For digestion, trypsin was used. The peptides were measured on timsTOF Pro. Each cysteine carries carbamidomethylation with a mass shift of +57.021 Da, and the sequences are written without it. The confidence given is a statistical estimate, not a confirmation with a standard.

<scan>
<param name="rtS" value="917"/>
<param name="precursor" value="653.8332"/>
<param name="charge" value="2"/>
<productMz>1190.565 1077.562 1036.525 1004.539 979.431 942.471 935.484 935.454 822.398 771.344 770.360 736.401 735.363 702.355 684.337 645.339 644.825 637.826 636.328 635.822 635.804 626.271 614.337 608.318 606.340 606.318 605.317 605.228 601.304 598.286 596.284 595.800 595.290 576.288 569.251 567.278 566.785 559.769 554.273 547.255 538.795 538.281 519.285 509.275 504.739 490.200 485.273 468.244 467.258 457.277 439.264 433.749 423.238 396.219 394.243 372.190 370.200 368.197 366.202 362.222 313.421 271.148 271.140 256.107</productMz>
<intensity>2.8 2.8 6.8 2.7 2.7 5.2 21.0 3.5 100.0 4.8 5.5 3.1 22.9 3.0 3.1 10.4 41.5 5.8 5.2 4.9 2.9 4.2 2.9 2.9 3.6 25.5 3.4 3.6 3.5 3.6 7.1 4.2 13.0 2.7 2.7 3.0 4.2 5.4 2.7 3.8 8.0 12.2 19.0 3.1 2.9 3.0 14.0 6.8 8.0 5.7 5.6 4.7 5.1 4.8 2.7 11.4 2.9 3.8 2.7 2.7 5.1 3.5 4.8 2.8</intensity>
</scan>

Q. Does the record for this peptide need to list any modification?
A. No, none.

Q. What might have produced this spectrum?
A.
1) VGNTLSESGTVSR [near certain]

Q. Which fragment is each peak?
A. 271.140: b3 | 372.190: b4 | 457.277: a5 | 467.258: b5-H2O | 468.244: y9^2 | 485.273: b5 | 519.285: y5 | 566.785: y11-H2O^2 | 567.278: y11-NH3^2 | 595.290: y12-H2O^2 | 606.318: y6 | 644.825: parent-H2O^2 | 735.363: y7 | 770.360: b8-H2O | 771.344: b8-NH3 | 822.398: y8 | 935.484: y9 | 1036.525: y10 | 1190.565: y12-NH3

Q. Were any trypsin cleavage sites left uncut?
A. None.